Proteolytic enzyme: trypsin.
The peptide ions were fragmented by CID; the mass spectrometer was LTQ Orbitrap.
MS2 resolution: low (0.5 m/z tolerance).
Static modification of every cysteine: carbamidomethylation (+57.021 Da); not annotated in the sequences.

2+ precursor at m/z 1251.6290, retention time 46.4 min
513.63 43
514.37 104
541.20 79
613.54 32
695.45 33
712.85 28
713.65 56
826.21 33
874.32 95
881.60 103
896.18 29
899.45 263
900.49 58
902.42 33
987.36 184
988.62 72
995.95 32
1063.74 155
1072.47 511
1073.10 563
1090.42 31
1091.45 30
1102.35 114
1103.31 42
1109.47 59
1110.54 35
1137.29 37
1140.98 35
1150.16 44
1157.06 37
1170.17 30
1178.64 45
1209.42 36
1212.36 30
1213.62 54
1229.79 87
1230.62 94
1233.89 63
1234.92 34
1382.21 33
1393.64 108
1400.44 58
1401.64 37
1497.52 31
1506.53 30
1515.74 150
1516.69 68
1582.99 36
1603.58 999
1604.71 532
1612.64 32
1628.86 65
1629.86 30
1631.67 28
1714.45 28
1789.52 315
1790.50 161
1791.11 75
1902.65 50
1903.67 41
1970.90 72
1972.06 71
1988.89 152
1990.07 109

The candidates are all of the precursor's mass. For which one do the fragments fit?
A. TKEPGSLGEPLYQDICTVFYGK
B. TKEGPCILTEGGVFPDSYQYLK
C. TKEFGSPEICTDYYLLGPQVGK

Answer: A, TKEPGSLGEPLYQDICTVFYGK. Number of matched b and y ions: 24 for A, 8 for B and 5 for C.

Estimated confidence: 90%
Peak assignments: y4 = 514.37, y5 = 613.54, y7 = 874.32, y8 = 987.36, y9 = 1102.35, y10 = 1230.62, y11 = 1393.64, y13 = 1603.58, y15 = 1789.52, y19²⁺ = 1072.47, y20²⁺ = 1137.29, b9 = 899.45, b11 = 1109.47, b14 = 1515.74, b15 = 1628.86, b18 = 1988.89, y10-NH3 = 1213.62, y19-H2O²⁺ = 1063.74, b7-H2O = 695.45, b9-H2O = 881.60, b18-H2O = 1970.90, b9 isotope = 900.49, y9 isotope = 1103.31, b11 isotope = 1110.54, b14 isotope = 1516.69, y13 isotope = 1604.71, b15 isotope = 1629.86, y15 isotope = 1790.50